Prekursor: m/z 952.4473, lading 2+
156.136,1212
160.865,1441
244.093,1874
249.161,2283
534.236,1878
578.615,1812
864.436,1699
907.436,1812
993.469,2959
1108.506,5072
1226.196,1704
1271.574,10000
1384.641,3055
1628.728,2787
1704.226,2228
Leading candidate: IYDQLYDEVNMMTIR
Certainty: 90%
Calculated monoisotopic mass: 1902.8856 Da
Precursor mass error: -2.9 ppm
Matched intensity: 60%
Bonds covered: 5 of 14
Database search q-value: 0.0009
Taxon: Homo sapiens
Neutral mass: 1902.880 Da
Residues whose order the peaks leave open: I1-Q4, V9-R15
Fragment annotation:
249.16 → a2
864.44 → y7
993.47 → y8
1108.51 → y9
1271.57 → y10
1384.64 → y11

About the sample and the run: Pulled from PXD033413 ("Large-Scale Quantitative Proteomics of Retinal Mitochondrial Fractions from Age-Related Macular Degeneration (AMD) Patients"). The specimen is from Homo sapiens. The protein sample was treated with trypsin for digestion. Spectra were acquired on Orbitrap Fusion Lumos.